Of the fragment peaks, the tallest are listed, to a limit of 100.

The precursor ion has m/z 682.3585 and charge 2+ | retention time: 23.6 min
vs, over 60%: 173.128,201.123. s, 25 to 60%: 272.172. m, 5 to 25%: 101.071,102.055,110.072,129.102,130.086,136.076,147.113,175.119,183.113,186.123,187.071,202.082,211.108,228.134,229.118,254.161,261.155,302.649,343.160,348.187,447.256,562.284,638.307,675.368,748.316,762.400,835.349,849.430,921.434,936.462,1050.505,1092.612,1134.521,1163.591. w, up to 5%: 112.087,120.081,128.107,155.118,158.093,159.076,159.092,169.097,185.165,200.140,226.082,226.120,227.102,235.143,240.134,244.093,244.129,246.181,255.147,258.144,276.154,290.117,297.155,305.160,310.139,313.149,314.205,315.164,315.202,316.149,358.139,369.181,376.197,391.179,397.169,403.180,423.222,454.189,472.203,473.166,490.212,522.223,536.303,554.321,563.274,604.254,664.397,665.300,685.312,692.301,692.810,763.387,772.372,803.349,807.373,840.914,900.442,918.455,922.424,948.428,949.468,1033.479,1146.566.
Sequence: TVLNSSSIDVSNK - confident
Calculated mass: 1362.6991 Da
Error: +2.5 ppm
Matched intensity: 54%
Neutral mass: 1362.702 Da
Assignments:
147.113: y1
261.155: y2
348.187: y3
447.256: y4
562.284: y5
675.368: y6
762.400: y7
849.430: y8
936.462: y9
1050.505: y10
1163.591: y11
201.123: b2
314.205: b3
129.102: y1-H2O
130.086: y1-NH3
244.129: y2-NH3
918.455: y9-H2O
1033.479: y10-NH3
1146.566: y11-NH3
183.113: b2-H2O
173.128: a2
200.140: internal-LN-CO
202.082: internal-NS
228.134: internal-LN
297.155: internal-LNS-H2O
315.164: internal-LNS
316.149: internal-SID
403.180: internal-SSID
Likely also present: EVGEISPEMDEK [z=2] - b2 229.118, y2 276.154, y3 391.179, y4 522.223, y6 748.316, y7 835.349, y8 948.428

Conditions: The biological source of the sample is Echinococcus multilocularis. Proteins were proteolysed with trypsin. Ion dissociation was performed by HCD.